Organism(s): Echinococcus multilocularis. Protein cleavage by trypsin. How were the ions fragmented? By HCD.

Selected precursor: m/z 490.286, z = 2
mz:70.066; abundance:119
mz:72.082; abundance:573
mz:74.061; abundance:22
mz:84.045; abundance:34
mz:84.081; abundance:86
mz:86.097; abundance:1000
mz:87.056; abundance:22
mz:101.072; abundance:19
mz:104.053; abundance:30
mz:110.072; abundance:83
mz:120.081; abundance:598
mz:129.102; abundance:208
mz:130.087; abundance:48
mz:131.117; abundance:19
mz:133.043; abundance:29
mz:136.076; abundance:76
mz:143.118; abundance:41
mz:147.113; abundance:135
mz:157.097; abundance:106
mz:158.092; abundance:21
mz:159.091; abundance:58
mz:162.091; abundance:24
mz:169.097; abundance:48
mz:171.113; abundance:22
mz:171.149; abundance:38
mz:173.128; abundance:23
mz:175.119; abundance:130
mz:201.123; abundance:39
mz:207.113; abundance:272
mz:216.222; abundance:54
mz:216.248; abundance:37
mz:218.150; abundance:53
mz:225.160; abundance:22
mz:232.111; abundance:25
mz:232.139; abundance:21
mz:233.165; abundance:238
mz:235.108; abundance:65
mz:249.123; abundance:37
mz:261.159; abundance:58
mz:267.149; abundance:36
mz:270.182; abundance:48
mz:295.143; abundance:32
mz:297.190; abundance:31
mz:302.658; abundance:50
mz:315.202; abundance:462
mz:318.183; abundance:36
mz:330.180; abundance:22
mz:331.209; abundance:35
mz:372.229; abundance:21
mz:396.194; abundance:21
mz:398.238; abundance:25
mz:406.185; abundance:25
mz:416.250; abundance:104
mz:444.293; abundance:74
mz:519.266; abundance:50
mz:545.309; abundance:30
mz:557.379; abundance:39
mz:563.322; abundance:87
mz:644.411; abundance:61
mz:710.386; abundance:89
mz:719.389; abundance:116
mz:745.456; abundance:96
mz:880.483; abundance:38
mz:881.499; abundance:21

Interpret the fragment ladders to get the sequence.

With m/z 490.286 and charge 2+, the precursor has a neutral mass of 978.557 Da.

y ladder (C-terminus first), start = water + proton (19.018):
y1 147.113: +128.095 = K
y2 218.150: +71.037 = A
y3 315.202: +97.052 = P
y4 416.250: +101.048 = T
y5 563.322: +147.072 = F
y6 710.386: +147.064 = F
From the final y ion to the whole peptide (MH+): 269.18 = a gap, perhaps L/I + R

b series read N-terminus first; origin at a proton (1.007):
b? 157.097: +156.090 = a gap, perhaps R, or G + V
b? 270.182: +113.085 = L/I

These singly charged ions give only part of the sequence: {156.090}LFFTPAK. I and L are not distinguished.

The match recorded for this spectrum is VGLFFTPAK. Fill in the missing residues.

Gap 156.090 -> VG (156.090)
The peptide's calculated mass is 978.554 Da.

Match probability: 99%
Labelled peaks: {"147.113": "y1", "218.150": "y2", "315.202": "y3", "416.250": "y4", "563.322": "y5", "710.386": "y6", "157.097": "b2", "270.182": "b3", "130.087": "y1-17", "201.123": "y2-17", "297.190": "y3-18", "398.238": "y4-18", "545.309": "y5-18", "129.102": "a2", "143.118": "int. GL-28", "169.097": "int. PA", "171.113": "int. GL", "233.165": "int. LF-28", "249.123": "int. FT", "261.159": "int. LF", "267.149": "int. FF-28", "295.143": "int. FF", "318.183": "int. GLF", "396.194": "int. FFT", "70.066": "imm P", "72.082": "imm V", "74.061": "imm T", "84.081": "imm K-17", "86.097": "imm L/I", "120.081": "imm F"}